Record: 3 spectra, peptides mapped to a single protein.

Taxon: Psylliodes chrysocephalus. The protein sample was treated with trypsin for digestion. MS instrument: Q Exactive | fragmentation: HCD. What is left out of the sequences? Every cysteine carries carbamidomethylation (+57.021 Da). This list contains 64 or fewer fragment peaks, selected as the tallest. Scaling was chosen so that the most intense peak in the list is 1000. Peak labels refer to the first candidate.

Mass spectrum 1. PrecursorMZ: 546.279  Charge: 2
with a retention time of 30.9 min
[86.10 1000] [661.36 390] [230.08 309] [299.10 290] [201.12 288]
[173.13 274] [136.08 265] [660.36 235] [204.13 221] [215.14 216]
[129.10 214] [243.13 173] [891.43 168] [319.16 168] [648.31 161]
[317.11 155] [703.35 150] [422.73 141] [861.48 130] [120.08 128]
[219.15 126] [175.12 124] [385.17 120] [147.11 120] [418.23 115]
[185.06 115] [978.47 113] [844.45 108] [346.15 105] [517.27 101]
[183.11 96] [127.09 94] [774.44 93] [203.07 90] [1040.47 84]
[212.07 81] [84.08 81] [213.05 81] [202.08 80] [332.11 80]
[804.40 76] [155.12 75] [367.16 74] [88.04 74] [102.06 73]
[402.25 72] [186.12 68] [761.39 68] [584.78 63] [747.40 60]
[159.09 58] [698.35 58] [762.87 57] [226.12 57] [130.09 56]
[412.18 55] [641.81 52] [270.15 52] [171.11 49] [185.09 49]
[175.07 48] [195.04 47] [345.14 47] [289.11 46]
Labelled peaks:
y1: 175.12
y3: 402.25
y4: 517.27
y5: 703.35
y6: 804.40
y7: 891.43
y8: 978.47
b2: 201.12
b2-18: 183.11
b3-18: 270.15
a2: 173.13
immonium L/I: 86.10
immonium D: 88.04
immonium W: 159.09
Shortlist:
  LSSTWDNLR | firm, 99%

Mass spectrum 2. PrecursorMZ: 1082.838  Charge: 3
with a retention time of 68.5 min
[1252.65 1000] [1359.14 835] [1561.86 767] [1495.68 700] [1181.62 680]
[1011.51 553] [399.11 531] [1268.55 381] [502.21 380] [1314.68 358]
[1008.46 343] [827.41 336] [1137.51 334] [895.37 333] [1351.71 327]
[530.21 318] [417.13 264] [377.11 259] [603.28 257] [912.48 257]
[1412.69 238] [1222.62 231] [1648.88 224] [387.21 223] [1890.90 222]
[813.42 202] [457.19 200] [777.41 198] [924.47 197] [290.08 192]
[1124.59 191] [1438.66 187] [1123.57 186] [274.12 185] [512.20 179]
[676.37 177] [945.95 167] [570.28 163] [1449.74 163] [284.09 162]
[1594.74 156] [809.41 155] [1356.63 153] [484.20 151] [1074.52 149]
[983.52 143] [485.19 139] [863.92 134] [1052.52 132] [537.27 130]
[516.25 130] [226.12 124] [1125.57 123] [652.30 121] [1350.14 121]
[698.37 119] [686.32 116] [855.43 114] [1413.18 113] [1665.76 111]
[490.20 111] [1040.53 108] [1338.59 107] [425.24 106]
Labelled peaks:
y4: 537.27
y5: 652.30
y7: 895.37
y8: 1008.46
y9: 1137.51
y10: 1268.55
y12: 1438.66
y13: 1495.68
y14: 1594.74
y15: 1665.76
y17: 1890.90
y17(2+): 945.95
y19(2+): 1074.52
y24(2+): 1359.14
b4: 417.13
b5: 530.21
b12: 1356.63
y24-18(2+): 1350.14
b3-18: 284.09
b4-18: 399.11
b5-18: 512.20
b12-18: 1338.59
a5: 502.21
int. PTEE: 457.19
int. PTEEL: 570.28
int. PTEELK: 698.37
Shortlist:
  EGDDLPTEELKEPQAVGGLMELNEDNFEK | firm, 99%

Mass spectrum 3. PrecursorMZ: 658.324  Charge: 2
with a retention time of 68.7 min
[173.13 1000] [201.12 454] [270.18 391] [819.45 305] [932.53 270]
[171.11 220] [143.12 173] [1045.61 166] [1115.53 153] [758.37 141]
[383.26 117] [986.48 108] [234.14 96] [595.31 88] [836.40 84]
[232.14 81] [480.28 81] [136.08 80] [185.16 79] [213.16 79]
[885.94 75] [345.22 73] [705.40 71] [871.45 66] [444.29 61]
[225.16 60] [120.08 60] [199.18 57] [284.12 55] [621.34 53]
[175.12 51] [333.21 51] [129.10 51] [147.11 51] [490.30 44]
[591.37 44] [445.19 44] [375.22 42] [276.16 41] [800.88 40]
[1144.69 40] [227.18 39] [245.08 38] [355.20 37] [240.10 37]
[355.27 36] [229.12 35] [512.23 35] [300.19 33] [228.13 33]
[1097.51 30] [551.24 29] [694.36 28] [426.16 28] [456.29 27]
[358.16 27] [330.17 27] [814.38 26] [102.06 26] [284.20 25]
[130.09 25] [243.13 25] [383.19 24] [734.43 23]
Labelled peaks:
y1: 147.11
y2: 234.14
y3: 333.21
y4: 480.28
y5: 595.31
y6: 758.37
y7: 871.45
y8: 986.48
y9: 1115.53
b2: 201.12
b3: 330.17
b4: 445.19
y1-18: 129.10
y1-17: 130.09
y9-18: 1097.51
a2: 173.13
int. DL: 229.12
int. LE: 243.13
int. ED: 245.08
int. LED: 358.16
int. YDF: 426.16
immonium E: 102.06
immonium F: 120.08
immonium Y: 136.08
Shortlist:
  SLEDLYDFVSK | firm, 99%

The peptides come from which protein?
Thioredoxin domain-containing protein (PSYICH_LOCUS3055, A0A9P0CJM9).

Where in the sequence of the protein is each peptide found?
EGDDLPTEELKEPQAVGGLMELNEDNFEK (134-162), LSSTWDNLR (307-315), SLEDLYDFVSK (368-378).

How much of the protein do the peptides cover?
Of the 385 residues in the protein, the peptides cover 49, or 13%.